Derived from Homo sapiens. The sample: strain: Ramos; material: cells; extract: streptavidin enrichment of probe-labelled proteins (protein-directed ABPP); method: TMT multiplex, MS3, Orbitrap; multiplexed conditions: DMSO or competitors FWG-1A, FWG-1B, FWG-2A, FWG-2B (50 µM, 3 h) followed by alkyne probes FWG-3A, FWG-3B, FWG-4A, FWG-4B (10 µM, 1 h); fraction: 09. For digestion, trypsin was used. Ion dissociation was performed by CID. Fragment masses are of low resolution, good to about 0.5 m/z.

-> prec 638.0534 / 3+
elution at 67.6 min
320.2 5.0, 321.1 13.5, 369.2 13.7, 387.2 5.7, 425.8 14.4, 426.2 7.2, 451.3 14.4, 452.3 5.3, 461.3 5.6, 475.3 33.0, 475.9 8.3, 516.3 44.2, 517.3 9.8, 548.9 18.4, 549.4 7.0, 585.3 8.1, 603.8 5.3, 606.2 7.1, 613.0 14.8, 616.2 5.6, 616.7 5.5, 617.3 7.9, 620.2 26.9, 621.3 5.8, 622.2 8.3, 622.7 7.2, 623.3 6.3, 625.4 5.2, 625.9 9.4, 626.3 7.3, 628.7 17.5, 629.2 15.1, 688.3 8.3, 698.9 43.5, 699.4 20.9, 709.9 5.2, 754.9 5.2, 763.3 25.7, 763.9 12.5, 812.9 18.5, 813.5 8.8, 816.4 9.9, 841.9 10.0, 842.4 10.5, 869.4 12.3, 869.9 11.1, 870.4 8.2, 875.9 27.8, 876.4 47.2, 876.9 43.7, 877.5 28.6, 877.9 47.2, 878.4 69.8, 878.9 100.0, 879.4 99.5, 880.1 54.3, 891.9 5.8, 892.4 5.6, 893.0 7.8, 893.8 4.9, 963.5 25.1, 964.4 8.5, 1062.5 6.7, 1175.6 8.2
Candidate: (tmtpro)-K(tmtpro)LVFQGDEVLR, near certain, 99%
Modifications: a TMTpro tag on the N-terminus and a TMTpro tag on K1; Chemical formula: C75[13C]14H148N18[15N]4O23; Calculated monoisotopic mass: 1911.1439 Da; Precursor mass error: -2.9 ppm; Share of listed intensity explained: 27%; Source protein: GEM-interacting protein (GMIP, Q9P107); Organism: Homo sapiens; Precursor neutral mass: 1911.138 Da; Order taken from the database: G6-D7
Annotation:
- 369.2: y3-H2O or b1++
- 387.2: y3
- 425.8: b2++
- 475.3: b3++
- 516.3: y4
- 517.3: y4 iso1
- 548.9: b4++
- 613.0: b5++
- 688.3: y6
- 698.9: b7++
- 763.3: b8++
- 812.9: b9++
- 816.4: y7
- 869.4: b10++
- 963.5: y8
- 964.4: y8 iso1
- 1062.5: y9
- 1175.6: y10